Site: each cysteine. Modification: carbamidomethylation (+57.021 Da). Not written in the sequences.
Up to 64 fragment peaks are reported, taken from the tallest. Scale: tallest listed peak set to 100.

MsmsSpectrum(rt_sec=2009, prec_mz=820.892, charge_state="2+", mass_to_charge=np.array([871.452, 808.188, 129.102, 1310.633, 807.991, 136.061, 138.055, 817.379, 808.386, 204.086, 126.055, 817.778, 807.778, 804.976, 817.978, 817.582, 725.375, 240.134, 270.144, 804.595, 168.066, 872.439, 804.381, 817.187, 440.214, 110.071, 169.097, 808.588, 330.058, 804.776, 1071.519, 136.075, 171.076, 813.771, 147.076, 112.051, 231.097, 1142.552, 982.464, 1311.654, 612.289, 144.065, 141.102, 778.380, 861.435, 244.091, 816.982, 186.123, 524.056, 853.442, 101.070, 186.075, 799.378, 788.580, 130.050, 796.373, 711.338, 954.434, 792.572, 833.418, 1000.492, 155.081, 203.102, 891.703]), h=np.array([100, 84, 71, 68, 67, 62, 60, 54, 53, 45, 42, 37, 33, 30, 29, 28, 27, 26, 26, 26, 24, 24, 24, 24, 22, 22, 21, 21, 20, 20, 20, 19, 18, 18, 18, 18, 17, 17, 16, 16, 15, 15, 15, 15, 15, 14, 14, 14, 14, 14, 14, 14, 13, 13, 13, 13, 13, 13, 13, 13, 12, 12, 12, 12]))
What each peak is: 147.076 (y1) | 871.452 (y8) | 1000.492 (y9) | 1071.519 (y10) | 1142.552 (y11) | 1310.633 (y13) | 244.091 (b3) | 130.050 (y1-NH3) | 853.442 (y8-H2O) | 982.464 (y9-H2O) | 101.070 (imm Q)
Peptide matches:
1. GDASPAAAEPGAKEELQ | 0.90
Mods: none
Calculated mass: 1639.7689 Da
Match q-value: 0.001
Source protein: Myristoylated alanine-rich C-kinase substrate (Marcks, P26645)
Protein positions: 43-59
Taxon: Mus musculus

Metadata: The sample derives from Mus musculus. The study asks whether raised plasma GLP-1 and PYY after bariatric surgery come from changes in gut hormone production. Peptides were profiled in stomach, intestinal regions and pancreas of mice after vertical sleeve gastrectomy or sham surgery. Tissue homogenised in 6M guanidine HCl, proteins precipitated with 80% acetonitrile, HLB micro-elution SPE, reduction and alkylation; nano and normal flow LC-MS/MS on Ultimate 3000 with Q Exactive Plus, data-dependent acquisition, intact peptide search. Conditions of this sample: extract: 80% acetonitrile supernatant, HLB solid phase extraction, reduced and alkylated peptides. Data were acquired on peptides that had not been treated with a protease.